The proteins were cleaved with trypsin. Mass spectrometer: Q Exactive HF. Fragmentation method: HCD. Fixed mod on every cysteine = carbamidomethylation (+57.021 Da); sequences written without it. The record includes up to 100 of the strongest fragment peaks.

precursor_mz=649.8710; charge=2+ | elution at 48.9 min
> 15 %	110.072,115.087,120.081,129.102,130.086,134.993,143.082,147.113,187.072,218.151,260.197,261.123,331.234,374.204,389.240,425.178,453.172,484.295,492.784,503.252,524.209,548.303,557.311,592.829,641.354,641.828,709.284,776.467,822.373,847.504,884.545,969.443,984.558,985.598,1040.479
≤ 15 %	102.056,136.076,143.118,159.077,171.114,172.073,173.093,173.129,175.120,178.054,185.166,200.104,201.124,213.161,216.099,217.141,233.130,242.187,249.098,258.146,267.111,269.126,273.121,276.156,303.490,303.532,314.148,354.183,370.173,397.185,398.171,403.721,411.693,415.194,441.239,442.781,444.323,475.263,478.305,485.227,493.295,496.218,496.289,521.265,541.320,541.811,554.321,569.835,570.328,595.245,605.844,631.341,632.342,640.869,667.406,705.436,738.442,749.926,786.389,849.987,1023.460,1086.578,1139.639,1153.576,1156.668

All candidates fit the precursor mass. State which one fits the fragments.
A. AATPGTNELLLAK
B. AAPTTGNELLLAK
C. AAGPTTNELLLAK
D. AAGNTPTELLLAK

Answer: D, AAGNTPTELLLAK. The b and y ion matches total 6 for A, 6 for B, 7 for C and 13 for D.

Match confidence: 0.99
Marked peaks: {"Imm-E": 102.056, "a(2)": 115.087, "y(1)-18": 129.102, "y(1)-17": 130.086, "b(2)": 143.082, "y(1)": 147.113, "b(3)": 200.104, "y(2)-17": 201.124, "y(2)": 218.151, "internal GNT": 273.121, "b(4)": 314.148, "y(3)": 331.234, "internal GNTP": 370.173, "b(5)-18": 397.185, "b(5)-17": 398.171, "b(5)": 415.194, "internal PTEL": 441.239, "y(8)^2": 442.781, "y(4)": 444.323, "y(9)-18^2": 484.295, "y(9)^2": 493.295, "y(10)-18^2": 541.320, "y(10)-17^2": 541.811, "internal PTELL": 554.321, "y(11)-18^2": 569.835, "y(11)-17^2": 570.328, "y(12)-17^2": 605.844, "precursor-18^2": 640.869, "precursor-17^2": 641.354, "internal PTELLL": 667.406, "y(8)": 884.545, "y(9)": 985.598, "y(11)-17": 1139.639, "y(11)": 1156.668}